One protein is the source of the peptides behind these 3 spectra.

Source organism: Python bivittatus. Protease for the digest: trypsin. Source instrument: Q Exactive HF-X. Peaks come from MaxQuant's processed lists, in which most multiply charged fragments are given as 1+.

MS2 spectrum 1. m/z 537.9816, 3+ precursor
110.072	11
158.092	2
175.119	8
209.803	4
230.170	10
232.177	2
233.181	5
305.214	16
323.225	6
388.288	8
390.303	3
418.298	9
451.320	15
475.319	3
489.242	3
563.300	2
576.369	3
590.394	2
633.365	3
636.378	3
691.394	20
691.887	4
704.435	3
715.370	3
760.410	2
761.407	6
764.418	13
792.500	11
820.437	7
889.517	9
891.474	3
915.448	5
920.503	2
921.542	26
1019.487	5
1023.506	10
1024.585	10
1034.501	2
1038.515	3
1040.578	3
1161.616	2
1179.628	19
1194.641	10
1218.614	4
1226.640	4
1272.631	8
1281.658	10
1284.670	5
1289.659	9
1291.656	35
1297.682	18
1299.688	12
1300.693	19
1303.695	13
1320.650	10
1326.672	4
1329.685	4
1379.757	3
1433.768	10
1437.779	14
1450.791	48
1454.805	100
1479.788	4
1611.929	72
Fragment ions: intact tag (305.21) | a1 (390.30) | b1 (418.30) | y1 (451.32) | b2 (475.32) | b3 (576.37) | y2-NH3 (590.39) | b4 (691.39) | y3-NH3 (704.44) | y4 (792.50) | b5 (820.44) | b6 (891.47) | y5 (921.54) | b8 (1161.62) | y8 (1194.64) | parent (1611.93)
Possible identities:
- (+304.21)-LGTN(+0.98)EANRK(+304.21) (confident, 99%)

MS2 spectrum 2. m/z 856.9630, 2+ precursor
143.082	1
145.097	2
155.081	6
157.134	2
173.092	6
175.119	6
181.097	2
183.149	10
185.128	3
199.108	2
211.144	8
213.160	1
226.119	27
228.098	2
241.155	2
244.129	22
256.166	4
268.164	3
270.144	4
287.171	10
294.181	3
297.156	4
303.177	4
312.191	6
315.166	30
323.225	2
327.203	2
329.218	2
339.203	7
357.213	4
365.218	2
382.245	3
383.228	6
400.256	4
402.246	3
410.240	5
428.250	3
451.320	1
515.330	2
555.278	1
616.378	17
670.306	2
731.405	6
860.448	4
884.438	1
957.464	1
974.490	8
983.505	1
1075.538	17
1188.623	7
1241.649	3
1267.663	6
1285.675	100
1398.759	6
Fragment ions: internal-AA (143.08) | a2 (145.10) | b2-H2O (155.08) | internal-AL-CO (157.13) | b2 (173.09) | y1 (175.12) | internal-LP-CO (183.15) | internal-AL (185.13) | internal-LP (211.14) | internal-LV (213.16) | b3-H2O (226.12) | b3 (244.13) | internal-AAL (256.17) | a4 (287.17) | internal-PLT-H2O (294.18) | b4-H2O (297.16) | y2 (303.18) | internal-PLT (312.19) | b4 (315.17) | internal-TAAL (357.21) | a5 (400.26) | y3 (402.25) | b5-H2O (410.24) | b5 (428.25) | y4 (515.33) | internal-PLTNE (555.28) | y5 (616.38) | internal-PLTNED (670.31) | y6 (731.41) | y7 (860.45) | y8-NH3 (957.46) | y8 (974.49) | y9 (1075.54) | y10 (1188.62) | y11-H2O (1267.66) | y11 (1285.68) | y12 (1398.76)
Possible identities:
- ATAALPLTNEDTLVQR (confident, 99%)

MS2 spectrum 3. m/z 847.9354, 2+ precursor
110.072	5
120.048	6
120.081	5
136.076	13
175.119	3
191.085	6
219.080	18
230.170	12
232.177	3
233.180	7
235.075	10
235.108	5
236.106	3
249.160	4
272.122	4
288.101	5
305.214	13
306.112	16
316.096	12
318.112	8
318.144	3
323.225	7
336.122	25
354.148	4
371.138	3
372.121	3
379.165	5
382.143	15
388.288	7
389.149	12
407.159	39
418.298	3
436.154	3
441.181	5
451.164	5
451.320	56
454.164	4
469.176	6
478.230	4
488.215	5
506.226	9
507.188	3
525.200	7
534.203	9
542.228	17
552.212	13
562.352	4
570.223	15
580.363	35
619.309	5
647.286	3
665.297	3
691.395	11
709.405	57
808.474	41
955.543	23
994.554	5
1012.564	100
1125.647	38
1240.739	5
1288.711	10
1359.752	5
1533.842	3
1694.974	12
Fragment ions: immonium F (120.08) | immonium Y (136.08) | internal-M(+15.99)A-CO (191.09) | internal-M(+15.99)A (219.08) | internal-SM(+15.99) (235.08) | internal-AY (235.11) | b3-CH4SO (272.12) | internal-SM(+15.99)A-H2O (288.10) | intact tag (305.21) | internal-SM(+15.99)A (306.11) | b3-H2O (318.11) | b3 (336.12) | a4 (379.17) | internal-M(+15.99)AY (382.14) | b4-H2O (389.15) | b4 (407.16) | y1 (451.32) | internal-SM(+15.99)AY (469.18) | b5-CH4SO (506.23) | a5 (542.23) | b5-H2O (552.21) | y2-H2O (562.35) | b5 (570.22) | y2 (580.36) | b6-CH4SO (619.31) | b6-H2O (665.30) | y3-H2O (691.40) | y3 (709.41) | y4 (808.47) | y5 (955.54) | y6-H2O (994.55) | y6 (1012.56) | y7 (1125.65) | y8 (1288.71) | y9 (1359.75)
Possible identities:
- TSM(+15.99)AYIGFVEEK(+304.21) (confident, 99%)

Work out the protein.
PDZ and LIM domain protein 5-like (LOC103062788, A0A9F2WB60).

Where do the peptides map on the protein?
LGTNEANRK (97-105), ATAALPLTNEDTLVQR (319-334), TSMAYIGFVEEK (378-389).

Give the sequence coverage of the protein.
The peptides include 37 of the 523 residues of the protein (7%).